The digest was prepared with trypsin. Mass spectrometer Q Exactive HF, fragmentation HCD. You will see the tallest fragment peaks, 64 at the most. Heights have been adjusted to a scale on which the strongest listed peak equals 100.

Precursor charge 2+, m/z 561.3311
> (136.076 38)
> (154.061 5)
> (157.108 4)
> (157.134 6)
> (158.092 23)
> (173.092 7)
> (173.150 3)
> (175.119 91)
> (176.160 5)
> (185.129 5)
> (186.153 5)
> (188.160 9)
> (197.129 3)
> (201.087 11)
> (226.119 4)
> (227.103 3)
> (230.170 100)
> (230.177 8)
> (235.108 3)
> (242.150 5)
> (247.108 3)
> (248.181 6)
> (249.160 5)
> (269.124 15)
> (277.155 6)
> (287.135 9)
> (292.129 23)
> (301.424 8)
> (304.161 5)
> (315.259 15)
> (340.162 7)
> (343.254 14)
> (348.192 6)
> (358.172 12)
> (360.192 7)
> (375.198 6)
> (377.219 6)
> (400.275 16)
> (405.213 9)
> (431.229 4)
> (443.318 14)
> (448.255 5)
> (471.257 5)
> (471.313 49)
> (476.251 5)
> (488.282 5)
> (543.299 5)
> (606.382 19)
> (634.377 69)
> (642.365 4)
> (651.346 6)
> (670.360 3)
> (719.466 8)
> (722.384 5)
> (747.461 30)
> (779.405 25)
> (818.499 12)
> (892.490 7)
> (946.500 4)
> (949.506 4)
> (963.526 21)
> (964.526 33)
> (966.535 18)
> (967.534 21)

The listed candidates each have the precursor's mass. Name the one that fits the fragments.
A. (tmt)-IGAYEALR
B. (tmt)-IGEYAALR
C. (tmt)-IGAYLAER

C, which is (tmt)-IGAYLAER. Matched b and y ions stand at 9 for A, 5 for B and 13 for C.

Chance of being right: 99%
Peak identities: 136.076 = imm. Y; 157.108 = y1-H2O; 157.134 = internal-LA-CO; 158.092 = y1-NH3; 173.092 = internal-AE-CO; 175.119 = y1; 185.129 = internal-LA; 201.087 = internal-AE; 230.170 = tag ion; 235.108 = internal-AY; 249.160 = internal-YL-CO; 277.155 = internal-YL; 287.135 = y2-NH3; 292.129 = internal-GAY; 304.161 = y2; 315.259 = a1; 343.254 = b1; 348.192 = internal-AYL; 358.172 = y3-NH3; 375.198 = y3; 400.275 = b2; 405.213 = internal-GAYL; 443.318 = a3; 471.257 = y4-NH3; 471.313 = b3; 488.282 = y4; 606.382 = a4; 634.377 = b4; 651.346 = y5; 719.466 = a5; 722.384 = y6; 747.461 = b5; 779.405 = y7; 818.499 = b6